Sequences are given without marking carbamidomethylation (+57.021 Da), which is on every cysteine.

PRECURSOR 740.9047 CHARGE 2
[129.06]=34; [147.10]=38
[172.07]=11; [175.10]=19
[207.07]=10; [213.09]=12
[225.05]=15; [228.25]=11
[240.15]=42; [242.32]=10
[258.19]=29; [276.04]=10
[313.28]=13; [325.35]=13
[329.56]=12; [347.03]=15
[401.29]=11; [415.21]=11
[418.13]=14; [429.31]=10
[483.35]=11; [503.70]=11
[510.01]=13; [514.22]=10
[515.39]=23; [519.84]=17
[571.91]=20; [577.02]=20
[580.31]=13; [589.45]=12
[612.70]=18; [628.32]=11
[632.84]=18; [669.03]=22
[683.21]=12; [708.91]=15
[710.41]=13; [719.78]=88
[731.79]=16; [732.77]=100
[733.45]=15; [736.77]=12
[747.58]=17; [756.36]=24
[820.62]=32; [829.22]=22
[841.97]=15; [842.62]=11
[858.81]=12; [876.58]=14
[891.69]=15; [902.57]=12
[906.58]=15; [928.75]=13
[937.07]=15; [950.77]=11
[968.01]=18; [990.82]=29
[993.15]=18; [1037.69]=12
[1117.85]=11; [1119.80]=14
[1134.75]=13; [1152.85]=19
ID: (+43.01)-TLADSPKPLPAAEK
ID confidence: favoured
Other contenders: none
Peak annotations:
y1	147.10
y2	276.04
y3	347.03
y4	418.13
y5	515.39
y9	950.77
y10	1037.69
y11	1152.85
y11++	577.02
y13++	669.03
b2	258.19
b7	756.36
b11	1134.75
y1-H2O	129.06
y4-NH3	401.29
b2-H2O	240.15
b6 or y6	628.32
parent-H2O++	731.79
parent-NH3++	732.77

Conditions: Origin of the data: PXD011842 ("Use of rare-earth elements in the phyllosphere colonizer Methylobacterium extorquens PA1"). Taxonomy: Methylorubrum extorquens PA1. Experimental condition: strain: PA1; material: bacterial cells. For digestion, trypsin was used. Instrument used: Orbitrap Fusion. Fragmentation used: HCD. Fragments were measured at unit resolution, so match them within 0.5 m/z.